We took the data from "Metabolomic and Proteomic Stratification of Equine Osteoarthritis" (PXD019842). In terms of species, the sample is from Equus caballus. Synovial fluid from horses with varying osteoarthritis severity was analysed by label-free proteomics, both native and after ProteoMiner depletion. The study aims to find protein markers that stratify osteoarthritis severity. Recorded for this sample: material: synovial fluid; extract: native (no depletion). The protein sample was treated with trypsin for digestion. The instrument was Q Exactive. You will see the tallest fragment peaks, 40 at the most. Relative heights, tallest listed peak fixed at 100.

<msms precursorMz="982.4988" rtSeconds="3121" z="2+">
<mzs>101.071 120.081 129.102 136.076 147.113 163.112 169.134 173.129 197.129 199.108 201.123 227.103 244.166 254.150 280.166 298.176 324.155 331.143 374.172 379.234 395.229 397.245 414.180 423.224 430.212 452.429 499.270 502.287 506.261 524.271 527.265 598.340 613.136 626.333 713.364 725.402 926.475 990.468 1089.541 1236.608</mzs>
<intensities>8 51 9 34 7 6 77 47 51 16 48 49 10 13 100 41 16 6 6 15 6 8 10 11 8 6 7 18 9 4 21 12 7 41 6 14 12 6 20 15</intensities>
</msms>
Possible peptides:
#1 VPVGC[Carbamidomethyl]LVSNYFPEPVTVS [high, 90%]
Modified residues: carbamidomethylation on C5
Elemental formula: C90H138N20O27S
Error: +3.5 ppm
Share of listed intensity explained: 69%
Bonds covered: 7 of 17
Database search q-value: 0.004
Protein match: Immunoglobulin heavy constant mu (IGHM, H9GZQ9)
Protein positions: 152-169
Order taken from the database: V1-P2, V3-L6, S8-N9, P12-E13, P14-S18
Explained peaks: 120.081 Imm-F; 136.076 Imm-Y; 169.134 a2; 197.129 b2; 254.150 internal-PVG; 280.166 internal-PVT-H2O; 298.176 internal-PVT; 324.155 internal-PEP; 331.143 internal-GC[Carbamidomethyl]L; 374.172 internal-FPE; 397.245 internal-PVTV; 414.180 internal-PVGC[Carbamidomethyl]; 423.224 internal-PEPV; 430.212 internal-VGC[Carbamidomethyl]L; 502.287 y5; 524.271 internal-PEPVT; 527.265 internal-PVGC[Carbamidomethyl]L; 598.340 a6; 626.333 b6; 725.402 b7; 926.475 b9; 1089.541 b10; 1236.608 b11